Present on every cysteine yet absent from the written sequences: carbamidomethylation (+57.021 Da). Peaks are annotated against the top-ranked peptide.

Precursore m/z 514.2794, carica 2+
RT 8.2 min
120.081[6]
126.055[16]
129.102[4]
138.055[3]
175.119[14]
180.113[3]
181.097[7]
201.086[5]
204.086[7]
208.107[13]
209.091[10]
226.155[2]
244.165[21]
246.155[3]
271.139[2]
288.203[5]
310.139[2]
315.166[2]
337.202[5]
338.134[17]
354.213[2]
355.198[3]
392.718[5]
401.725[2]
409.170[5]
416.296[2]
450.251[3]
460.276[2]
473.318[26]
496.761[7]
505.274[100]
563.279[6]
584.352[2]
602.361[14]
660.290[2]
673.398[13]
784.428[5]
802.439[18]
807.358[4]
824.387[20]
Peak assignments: 175.119 [y1 +R], 288.203 [y2 +I], 416.296 [y3 +K], 473.318 [y4 +G], 602.361 [y5 +E], 673.398 [y6 +A], 337.202 [y6^2+], 802.439 [y7 +E], 401.725 [y7^2+], 450.251 [y8^2+ +P], 584.352 [y5-18], 784.428 [y7-18], 392.718 [y7-18^2+], 208.107 [b2-18], 209.091 [b2-17], 338.134 [b3-17], 409.170 [b4-17], 505.274 [prec-18^2+], 201.086 [int EA], 315.166 [int EGK]
Candidate sequences:
  QPEAEGKIR (confidence 0.99)
PTMs: none
Chemical formula: C43H74N14O15
Calculated monoisotopic mass: 1026.5458 Da
Cleavages seen: 8 of 8
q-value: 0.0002

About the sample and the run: Biological source: Arabidopsis thaliana. The sample: strain: Col-0; genotype: wild type; material: thylakoid stroma lamellae fraction. Peptides were produced with trypsin as the protease. How were the spectra acquired? On Q Exactive, using HCD.